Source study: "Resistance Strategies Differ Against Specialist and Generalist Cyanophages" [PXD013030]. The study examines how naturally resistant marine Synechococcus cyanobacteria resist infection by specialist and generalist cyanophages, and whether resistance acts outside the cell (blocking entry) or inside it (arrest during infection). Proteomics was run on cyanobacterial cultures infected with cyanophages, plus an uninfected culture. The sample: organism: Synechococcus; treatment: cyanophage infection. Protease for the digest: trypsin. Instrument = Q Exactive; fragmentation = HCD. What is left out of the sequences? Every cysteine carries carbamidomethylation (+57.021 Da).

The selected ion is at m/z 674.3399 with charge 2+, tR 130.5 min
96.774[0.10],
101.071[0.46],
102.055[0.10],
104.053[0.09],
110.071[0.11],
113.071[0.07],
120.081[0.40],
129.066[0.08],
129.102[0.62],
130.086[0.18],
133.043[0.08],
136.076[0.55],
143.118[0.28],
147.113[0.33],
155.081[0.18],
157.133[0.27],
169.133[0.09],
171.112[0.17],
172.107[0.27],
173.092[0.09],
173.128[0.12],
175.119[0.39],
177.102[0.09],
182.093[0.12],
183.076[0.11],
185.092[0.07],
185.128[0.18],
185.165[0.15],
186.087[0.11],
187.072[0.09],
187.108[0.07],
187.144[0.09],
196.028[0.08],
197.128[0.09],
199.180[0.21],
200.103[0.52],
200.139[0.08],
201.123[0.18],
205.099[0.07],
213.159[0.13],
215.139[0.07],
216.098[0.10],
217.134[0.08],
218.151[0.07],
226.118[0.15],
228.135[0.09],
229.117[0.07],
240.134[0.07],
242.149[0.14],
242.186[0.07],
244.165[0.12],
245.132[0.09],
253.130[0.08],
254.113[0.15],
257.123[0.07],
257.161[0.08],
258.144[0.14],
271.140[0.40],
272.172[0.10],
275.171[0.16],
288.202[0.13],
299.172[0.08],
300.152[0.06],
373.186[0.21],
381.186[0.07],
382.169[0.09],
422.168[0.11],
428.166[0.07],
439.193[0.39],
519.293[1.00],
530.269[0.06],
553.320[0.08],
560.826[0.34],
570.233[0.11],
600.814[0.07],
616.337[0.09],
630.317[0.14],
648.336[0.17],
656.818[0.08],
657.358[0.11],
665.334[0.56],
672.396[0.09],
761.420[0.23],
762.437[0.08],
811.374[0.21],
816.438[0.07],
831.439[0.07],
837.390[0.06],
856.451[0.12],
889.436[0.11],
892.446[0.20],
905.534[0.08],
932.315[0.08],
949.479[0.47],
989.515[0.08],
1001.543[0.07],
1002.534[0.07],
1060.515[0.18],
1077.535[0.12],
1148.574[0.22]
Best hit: QAAQGMLEPFQK, 0.99
Mass error: -0.0 ppm; Matched intensity: 52%; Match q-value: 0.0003; Measured neutral mass: 1346.665 Da; Specificity: one end was not made by the enzyme; Stretches of unproven order: Q1-A2, G5-M6, P9-F10
Ions assigned: 147.113 -> y1+ +K, 275.171 -> y2+ +Q, 519.293 -> y4+ +PF, 648.336 -> y5+ +E, 761.420 -> y6+ +L, 949.479 -> y8+ +GM, 1077.535 -> y9+ +Q, 1148.574 -> y10+ +A, 200.103 -> b2+ +QA, 271.140 -> b3+ +A, 129.102 -> y1-H2O+, 130.086 -> y1-NH3+, 257.161 -> y2-H2O+, 258.144 -> y2-NH3+, 1060.515 -> y9-NH3+, 530.269 -> y9-H2O++, 182.093 -> b2-H2O+, 183.076 -> b2-NH3+, 253.130 -> b3-H2O+, 254.113 -> b3-NH3+, 381.186 -> b4-H2O+, 382.169 -> b4-NH3+, 439.193 -> b5-NH3+, 570.233 -> b6-NH3+, 811.374 -> b8-H2O+, 101.071 -> a1+, 172.107 -> a2+, 665.334 -> precursor-H2O++, 186.087 -> int(QG), 245.132 -> int(ML), 257.123 -> int(AQG), 373.186 -> int(PFQ), 102.055 -> imm(E), 104.053 -> imm(M), 120.081 -> imm(F)